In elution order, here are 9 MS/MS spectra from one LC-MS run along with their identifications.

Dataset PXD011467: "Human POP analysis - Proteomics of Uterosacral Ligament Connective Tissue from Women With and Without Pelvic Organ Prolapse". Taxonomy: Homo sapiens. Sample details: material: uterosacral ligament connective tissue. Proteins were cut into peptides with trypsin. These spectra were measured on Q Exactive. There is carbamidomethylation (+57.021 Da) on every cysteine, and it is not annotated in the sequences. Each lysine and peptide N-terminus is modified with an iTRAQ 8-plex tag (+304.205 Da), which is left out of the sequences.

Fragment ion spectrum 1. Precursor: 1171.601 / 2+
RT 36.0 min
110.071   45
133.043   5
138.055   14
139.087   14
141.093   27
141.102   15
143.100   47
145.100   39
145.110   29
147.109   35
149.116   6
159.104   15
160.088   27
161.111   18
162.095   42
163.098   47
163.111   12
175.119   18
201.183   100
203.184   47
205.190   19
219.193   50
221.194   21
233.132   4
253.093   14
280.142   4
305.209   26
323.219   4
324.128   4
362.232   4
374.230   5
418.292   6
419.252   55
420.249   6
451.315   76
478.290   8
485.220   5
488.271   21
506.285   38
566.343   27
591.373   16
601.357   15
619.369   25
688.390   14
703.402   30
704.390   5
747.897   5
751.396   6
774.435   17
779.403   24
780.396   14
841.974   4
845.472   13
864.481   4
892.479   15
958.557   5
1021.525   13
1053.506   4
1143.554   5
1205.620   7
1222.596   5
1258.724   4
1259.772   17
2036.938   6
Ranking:
  NSLCIENSCIAAHDK at M+2 - 99%
Chemical formula: C83[13C]14H162N28[15N]2O32S2 | Intensity explained: 39%
Peak annotations: 110.071 -> imm H, 133.043 -> imm C(cam), 280.142 -> internal AAH, 305.209 -> tag ion, 324.128 -> internal AHD, 419.252 -> b_1+, 451.315 -> y_1+, 478.290 -> a_2+, 488.271 -> b_2-H2O+, 506.285 -> b_2+, 566.343 -> y_2+, 591.373 -> a_3+, 601.357 -> b_3-H2O+, 619.369 -> b_3+, 703.402 -> y_3+, 774.435 -> y_4+, 779.403 -> b_4+, 845.472 -> y_5+, 864.481 -> a_5+, 892.479 -> b_5+, 958.557 -> y_6+, 1021.525 -> b_6+, 1205.620 -> y_8+, 1222.596 -> b_8+

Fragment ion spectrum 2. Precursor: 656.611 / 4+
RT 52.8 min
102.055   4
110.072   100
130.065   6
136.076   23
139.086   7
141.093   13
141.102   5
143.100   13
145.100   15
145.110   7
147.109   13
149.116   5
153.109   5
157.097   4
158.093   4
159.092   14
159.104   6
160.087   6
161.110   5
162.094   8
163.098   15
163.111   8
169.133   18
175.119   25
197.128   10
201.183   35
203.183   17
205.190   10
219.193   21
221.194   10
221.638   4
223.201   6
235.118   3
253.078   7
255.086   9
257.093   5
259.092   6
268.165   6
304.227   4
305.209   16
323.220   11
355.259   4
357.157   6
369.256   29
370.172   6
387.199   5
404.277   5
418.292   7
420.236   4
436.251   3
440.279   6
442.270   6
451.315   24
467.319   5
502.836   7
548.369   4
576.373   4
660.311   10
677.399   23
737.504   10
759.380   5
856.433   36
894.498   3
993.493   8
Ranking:
  KPVAFSDYIHPVCLPDR at M+1 - 99%
Chemical formula: C106[13C]14H188N30[15N]2O31S | Intensity explained: 47%
Peak annotations: 110.072 -> imm H, 136.076 -> imm Y, 158.093 -> y_1-NH3+, 169.133 -> internal PV-CO, 175.119 -> y_1+, 197.128 -> internal PV, 235.118 -> internal HP, 268.165 -> internal PVA, 357.157 -> internal PVC, 369.256 -> b_1++, 370.172 -> y_3-NH3+, 387.199 -> y_3+, 467.319 -> b_3++, 502.836 -> b_4++, 576.373 -> b_5++, 660.311 -> y_5+, 677.399 -> b_7++, 737.504 -> b_1+, 759.380 -> y_6+, 856.433 -> y_7+, 993.493 -> y_8+

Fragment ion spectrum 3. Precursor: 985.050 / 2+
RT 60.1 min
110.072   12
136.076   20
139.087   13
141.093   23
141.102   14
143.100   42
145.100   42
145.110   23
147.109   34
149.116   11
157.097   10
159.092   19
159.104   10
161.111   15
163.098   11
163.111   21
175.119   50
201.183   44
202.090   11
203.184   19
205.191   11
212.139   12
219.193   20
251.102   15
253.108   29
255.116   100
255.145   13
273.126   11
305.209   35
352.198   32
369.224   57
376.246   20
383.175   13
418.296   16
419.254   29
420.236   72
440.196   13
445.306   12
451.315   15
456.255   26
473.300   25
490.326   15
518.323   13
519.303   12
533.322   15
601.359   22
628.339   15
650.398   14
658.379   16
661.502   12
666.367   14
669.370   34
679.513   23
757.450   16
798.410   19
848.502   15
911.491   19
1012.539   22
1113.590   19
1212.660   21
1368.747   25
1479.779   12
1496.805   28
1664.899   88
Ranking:
  PAQGVVTTLENVSPPR - 99%
Chemical formula: C79[13C]7H145N24[15N]O27 | Intensity explained: 31%
Peak annotations: 175.119 -> y_1+, 255.145 -> y_2-NH3+, 352.198 -> y_3-NH3+, 369.224 -> y_3+, 445.306 -> a_2+, 456.255 -> y_4+, 473.300 -> b_2+, 601.359 -> b_3+, 658.379 -> b_4+, 669.370 -> y_6+, 757.450 -> b_5+, 798.410 -> y_7+, 911.491 -> y_8+, 1012.539 -> y_9+, 1113.590 -> y_10+, 1212.660 -> y_11+, 1368.747 -> y_13+, 1479.779 -> y_14-NH3+, 1496.805 -> y_14+

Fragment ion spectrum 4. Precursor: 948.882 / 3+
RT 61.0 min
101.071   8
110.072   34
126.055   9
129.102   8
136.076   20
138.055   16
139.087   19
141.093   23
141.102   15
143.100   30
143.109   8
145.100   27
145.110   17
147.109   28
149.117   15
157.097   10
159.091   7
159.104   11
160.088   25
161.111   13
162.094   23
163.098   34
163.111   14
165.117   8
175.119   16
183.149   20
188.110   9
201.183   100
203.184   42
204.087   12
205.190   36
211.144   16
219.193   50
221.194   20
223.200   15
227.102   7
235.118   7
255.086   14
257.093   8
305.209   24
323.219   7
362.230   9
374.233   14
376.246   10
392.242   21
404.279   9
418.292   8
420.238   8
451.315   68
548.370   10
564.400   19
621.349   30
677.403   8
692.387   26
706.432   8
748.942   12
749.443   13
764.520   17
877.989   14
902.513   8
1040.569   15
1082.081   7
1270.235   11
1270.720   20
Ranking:
  STQAPLIIRPDSGNPLDTVLK at M+1 - 90%
Chemical formula: C112[13C]14H215N33[15N]2O38 | Intensity explained: 22%
Peak annotations: 101.071 -> imm Q, 392.242 -> b_1+, 451.315 -> y_1+, 564.400 -> y_2+, 621.349 -> b_3+, 692.387 -> b_4+, 748.942 -> b_11++, 749.443 -> b_11++ iso1, 764.520 -> y_4+, 877.989 -> b_14++, 902.513 -> b_6+, 1040.569 -> b_17++, 1082.081 -> b_18-H2O++

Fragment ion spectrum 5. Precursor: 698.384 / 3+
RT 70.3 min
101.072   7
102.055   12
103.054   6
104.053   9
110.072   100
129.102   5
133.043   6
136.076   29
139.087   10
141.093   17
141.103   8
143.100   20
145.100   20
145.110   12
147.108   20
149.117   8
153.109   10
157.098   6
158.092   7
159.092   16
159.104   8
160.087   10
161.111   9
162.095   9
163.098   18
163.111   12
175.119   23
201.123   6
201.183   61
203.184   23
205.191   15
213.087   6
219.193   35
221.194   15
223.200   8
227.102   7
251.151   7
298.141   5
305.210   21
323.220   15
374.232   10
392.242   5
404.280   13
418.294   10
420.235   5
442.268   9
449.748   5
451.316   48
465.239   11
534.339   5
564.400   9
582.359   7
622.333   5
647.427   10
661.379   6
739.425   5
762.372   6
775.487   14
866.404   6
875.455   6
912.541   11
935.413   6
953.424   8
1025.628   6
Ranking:
  SETEDSILHQLFIVR at M+2 - 99%
Chemical formula: C86[13C]7H151N24[15N]O29 | Intensity explained: 26%
Peak annotations: 101.072 -> imm Q, 102.055 -> imm E, 110.072 -> imm H, 158.092 -> y_1-NH3+, 175.119 -> y_1+, 392.242 -> b_1+, 534.339 -> y_4+, 622.333 -> b_3+, 647.427 -> y_5+, 775.487 -> y_6+, 866.404 -> b_5+, 912.541 -> y_7+, 935.413 -> b_6-H2O+, 953.424 -> b_6+, 1025.628 -> y_8+

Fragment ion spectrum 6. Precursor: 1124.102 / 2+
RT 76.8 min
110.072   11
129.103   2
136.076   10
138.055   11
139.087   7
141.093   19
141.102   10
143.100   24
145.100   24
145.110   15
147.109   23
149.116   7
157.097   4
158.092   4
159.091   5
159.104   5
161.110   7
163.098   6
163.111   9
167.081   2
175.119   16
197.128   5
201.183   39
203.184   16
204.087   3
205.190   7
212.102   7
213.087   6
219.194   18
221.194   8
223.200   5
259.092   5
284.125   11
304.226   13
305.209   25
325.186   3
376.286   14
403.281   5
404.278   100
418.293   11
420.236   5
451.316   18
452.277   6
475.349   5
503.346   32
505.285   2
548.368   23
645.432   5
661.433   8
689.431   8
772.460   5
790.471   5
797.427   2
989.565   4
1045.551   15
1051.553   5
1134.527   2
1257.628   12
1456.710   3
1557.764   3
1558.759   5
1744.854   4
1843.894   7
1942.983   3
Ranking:
  VVWTAQPDTFAYFQLR at M+1 - 99%
Chemical formula: C100[13C]7H156N25[15N]O27 | Intensity explained: 40%
Peak annotations: 136.076 -> imm Y, 158.092 -> y_1-NH3+, 159.091 -> imm W, 175.119 -> y_1+, 305.209 -> tag ion, 376.286 -> a_1+, 404.278 -> b_1+, 475.349 -> a_2+, 503.346 -> b_2+, 661.433 -> a_3+, 689.431 -> b_3+, 772.460 -> b_4-H2O+, 790.471 -> b_4+, 797.427 -> y_6+, 989.565 -> b_6+, 1045.551 -> y_8+, 1257.628 -> y_10+, 1456.710 -> y_12+, 1557.764 -> y_13+, 1558.759 -> y_13+ iso1

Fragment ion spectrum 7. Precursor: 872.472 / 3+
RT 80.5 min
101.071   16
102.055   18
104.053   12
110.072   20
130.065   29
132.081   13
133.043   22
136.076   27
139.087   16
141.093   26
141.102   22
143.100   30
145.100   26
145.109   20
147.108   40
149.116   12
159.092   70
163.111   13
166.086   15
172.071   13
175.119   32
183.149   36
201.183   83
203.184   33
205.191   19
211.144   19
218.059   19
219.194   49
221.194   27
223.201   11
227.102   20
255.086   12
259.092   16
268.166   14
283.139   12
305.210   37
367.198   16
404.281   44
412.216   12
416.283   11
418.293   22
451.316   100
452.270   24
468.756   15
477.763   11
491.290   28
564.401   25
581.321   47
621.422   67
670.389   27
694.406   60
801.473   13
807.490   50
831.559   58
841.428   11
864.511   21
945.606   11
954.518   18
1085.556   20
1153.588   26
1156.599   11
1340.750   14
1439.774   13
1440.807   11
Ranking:
  FELLGCELNGCANPLGLK at M+2 - 85%
  FELLGCELN(deam)GCANPLGLK at M+1 - 15%
The extra dalton could be deamidation or an isotope peak.
Chemical formula: C101[13C]14H189N29[15N]2O33S2 | Intensity explained: 34%
Peak annotations (top candidate): 102.055 -> imm E, 133.043 -> imm C(cam), 268.166 -> internal PLG, 283.139 -> internal ANP, 305.210 -> tag ion, 416.283 -> y_5++, 451.316 -> y_1+, 564.401 -> y_2+, 581.321 -> b_2+, 621.422 -> y_3+, 694.406 -> b_3+, 807.490 -> b_4+, 831.559 -> y_5+, 864.511 -> b_5+, 945.606 -> y_6+, 1153.588 -> b_7+

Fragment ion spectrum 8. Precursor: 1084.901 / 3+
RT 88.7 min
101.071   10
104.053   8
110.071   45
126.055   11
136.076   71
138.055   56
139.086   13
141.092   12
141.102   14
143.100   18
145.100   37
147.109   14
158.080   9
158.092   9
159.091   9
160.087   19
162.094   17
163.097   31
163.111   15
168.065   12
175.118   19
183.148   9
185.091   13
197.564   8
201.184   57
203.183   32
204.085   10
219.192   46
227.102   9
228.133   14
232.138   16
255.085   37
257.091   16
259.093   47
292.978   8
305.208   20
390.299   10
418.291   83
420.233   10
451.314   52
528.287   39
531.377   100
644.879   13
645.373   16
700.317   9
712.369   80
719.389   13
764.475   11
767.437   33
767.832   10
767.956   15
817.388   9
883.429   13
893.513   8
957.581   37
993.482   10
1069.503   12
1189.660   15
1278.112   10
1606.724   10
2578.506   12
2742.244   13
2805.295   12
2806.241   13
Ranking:
  LIPDTLYSVNLVALYSDGEGNPSPAQGR at M+2 - 90%
Chemical formula: C137[13C]7H228N37[15N]O47 | Intensity explained: 37%
Peak annotations: 101.071 -> imm Q, 136.076 -> imm Y, 158.092 -> y_1-NH3+, 175.118 -> y_1+, 232.138 -> y_2+, 305.208 -> tag ion, 390.299 -> a_1+, 418.291 -> b_1+, 528.287 -> y_5+, 531.377 -> b_2+, 712.369 -> y_7+, 883.429 -> y_9+, 957.581 -> b_6+, 1069.503 -> y_11+, 1189.660 -> b_8-H2O+

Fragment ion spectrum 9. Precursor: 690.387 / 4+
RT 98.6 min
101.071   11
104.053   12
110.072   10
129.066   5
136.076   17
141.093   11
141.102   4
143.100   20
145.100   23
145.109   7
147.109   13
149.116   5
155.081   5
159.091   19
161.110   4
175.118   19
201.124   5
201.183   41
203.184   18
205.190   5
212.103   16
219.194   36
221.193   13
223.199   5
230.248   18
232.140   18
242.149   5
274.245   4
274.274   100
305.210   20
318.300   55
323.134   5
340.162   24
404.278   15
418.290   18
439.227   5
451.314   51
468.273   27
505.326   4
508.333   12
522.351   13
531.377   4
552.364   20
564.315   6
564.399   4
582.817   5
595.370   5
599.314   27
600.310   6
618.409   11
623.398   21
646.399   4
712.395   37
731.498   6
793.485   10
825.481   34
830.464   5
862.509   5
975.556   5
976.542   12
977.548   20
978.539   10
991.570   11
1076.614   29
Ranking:
  YMLLPNQVWDSIIQQATK at M+2 - 85%
Chemical formula: C112[13C]14H202N30[15N]2O34S | Intensity explained: 32%
Peak annotations: 101.071 -> imm Q, 104.053 -> imm M, 136.076 -> imm Y, 159.091 -> imm W, 305.210 -> tag ion, 340.162 -> internal PNQ, 439.227 -> internal PNQV, 451.314 -> y_1+, 468.273 -> b_1+, 552.364 -> y_2+, 599.314 -> b_2+, 623.398 -> y_3+, 712.395 -> b_3+, 825.481 -> b_4+